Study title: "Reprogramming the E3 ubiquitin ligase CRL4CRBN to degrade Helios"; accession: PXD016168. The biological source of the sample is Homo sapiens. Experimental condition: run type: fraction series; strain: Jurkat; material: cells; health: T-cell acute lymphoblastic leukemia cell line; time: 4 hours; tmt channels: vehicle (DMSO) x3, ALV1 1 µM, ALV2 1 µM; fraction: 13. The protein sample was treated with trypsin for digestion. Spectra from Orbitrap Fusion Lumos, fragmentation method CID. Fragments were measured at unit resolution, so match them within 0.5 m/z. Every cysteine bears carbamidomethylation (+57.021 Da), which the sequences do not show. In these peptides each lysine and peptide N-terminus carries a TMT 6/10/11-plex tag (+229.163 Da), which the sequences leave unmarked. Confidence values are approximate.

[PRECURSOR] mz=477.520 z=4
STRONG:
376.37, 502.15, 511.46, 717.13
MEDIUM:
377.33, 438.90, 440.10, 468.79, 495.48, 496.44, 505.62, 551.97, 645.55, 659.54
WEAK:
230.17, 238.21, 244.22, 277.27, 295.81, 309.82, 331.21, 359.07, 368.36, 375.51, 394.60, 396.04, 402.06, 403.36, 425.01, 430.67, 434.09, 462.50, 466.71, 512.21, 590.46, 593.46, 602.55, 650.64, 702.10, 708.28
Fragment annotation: 376.37 = y1 +K | 238.21 = y2++ +V | 403.36 = y5++ +TND | 438.90 = b5++ | 495.48 = b6++ +L | 551.97 = b7++ +L | 602.55 = b8++ +T | 659.54 = b9++ +N | 717.13 = b10++ +D | 511.46 = b11+++ +V | 505.62 = b11-H2O+++ or b11-NH3+++ | 377.33 = y1 isotope
Sequence: WHGEHLLTNDVK
Estimated probability: 99%
Calculated mass: 1906.0467 Da
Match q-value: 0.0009
Taxon: Homo sapiens
Measured neutral mass: 1906.051 Da
Residues whose order the peaks leave open: W1-H5